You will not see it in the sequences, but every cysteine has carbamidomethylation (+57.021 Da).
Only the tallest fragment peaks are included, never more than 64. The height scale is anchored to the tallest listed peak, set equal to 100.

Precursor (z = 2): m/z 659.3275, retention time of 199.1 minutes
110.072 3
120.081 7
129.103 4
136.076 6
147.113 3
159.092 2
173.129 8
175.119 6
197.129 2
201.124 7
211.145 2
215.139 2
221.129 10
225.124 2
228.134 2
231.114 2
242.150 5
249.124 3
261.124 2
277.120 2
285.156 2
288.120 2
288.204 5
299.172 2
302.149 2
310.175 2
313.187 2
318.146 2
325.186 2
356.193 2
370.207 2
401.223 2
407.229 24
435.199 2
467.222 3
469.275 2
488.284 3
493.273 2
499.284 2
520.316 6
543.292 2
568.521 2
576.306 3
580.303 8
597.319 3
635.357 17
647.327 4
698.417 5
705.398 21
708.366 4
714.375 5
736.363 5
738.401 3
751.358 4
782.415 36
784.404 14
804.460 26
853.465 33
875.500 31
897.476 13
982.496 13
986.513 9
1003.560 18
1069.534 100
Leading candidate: TFSEAFFAEIR (99%)
Elemental formula: C62H88N14O18 | Precursor mass error: +0.3 ppm | Matched intensity: 45% | Bonds covered: 8 of 10 | Measured neutral mass: 1316.640 Da
Identified fragments:
120.081: immonium F
175.119: y1
221.129: a2
231.114: b2-H2O
249.124: b2
288.120: internal-SEA
288.204: y2
318.146: b3-H2O
488.284: y4
635.357: y5
782.415: y6
853.465: y7
982.496: y8
1069.534: y9
Probably co-isolated: SLLQAVANLPYK [z=2] - y1 147.113, b2 201.124, y2 310.175, y3 407.229, y4 520.316, y6 705.398, y7 804.460, y8 875.500, y9 1003.560

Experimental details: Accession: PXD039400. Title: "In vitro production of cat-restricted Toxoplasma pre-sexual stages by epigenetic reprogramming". The study's record names Homo sapiens and Toxoplasma gondii RH. The sample: strain: RH AP2XII-1 mAID / AP2XI-2 mAID; material: infected human foreskin fibroblast cells; genotype: AP2XII-1 and AP2XI-2 conditional double knockdown (auxin-inducible degron); treatment: indole-3-acetic acid (AP2 depletion); time: 48 h; medium: DMEM with 10% fetal bovine serum. The proteins underwent trypsin digestion. The data come from Q Exactive HF.